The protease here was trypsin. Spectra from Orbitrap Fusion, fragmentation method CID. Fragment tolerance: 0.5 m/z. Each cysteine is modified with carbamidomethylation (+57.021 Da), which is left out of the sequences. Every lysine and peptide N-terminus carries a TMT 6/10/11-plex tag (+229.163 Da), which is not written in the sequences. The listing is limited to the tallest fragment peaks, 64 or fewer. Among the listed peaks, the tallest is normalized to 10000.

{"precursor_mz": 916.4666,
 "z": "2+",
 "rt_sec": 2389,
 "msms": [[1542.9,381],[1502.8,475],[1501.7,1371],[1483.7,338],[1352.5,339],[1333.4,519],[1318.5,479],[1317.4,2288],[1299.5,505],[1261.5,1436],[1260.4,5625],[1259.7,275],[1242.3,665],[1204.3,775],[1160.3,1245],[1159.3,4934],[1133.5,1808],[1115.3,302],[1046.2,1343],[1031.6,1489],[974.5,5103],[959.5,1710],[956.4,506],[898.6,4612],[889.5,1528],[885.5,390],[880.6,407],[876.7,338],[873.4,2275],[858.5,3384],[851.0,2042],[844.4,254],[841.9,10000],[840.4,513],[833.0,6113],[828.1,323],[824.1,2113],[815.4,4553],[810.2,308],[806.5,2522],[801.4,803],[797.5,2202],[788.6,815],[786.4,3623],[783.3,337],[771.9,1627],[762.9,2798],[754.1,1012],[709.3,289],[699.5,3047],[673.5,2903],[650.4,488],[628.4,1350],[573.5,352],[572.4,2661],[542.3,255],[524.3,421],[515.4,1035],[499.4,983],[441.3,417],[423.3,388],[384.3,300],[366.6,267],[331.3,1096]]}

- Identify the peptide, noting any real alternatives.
  TPAEASSTGQTGPQSAL
Match probability: 99%
Not ruled out: n/a

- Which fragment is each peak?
  515.4 y5 | 572.4 y6 | 673.5 y7 | 801.4 y8 | 858.5 y9 | 959.5 y10 | 1133.5 y12 | 1501.7 y16 | 331.3 b1 | 499.4 b3 | 628.4 b4 | 699.5 b5 | 786.4 b6 | 873.4 b7 | 974.5 b8 | 1031.6 b9 | 1260.4 b11 | 1542.9 b14 | 783.3 y8-H2O | 840.4 y9-H2O | 1483.7 y16-H2O | 956.4 b8-H2O | 573.5 y6+i | 1261.5 b11+i | 1502.8 y16+i

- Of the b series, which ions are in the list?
  b1, b3, b4, b5, b6, b7, b8, b9, b11 and b14.

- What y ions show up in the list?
  y5, y6, y7, y8, y9, y10, y12 and y16.

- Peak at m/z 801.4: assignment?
  m/z 801.4 is due to y8, that is, the last 8 residues (QTGPQSAL), charge 1+.

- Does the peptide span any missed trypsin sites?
  No, none.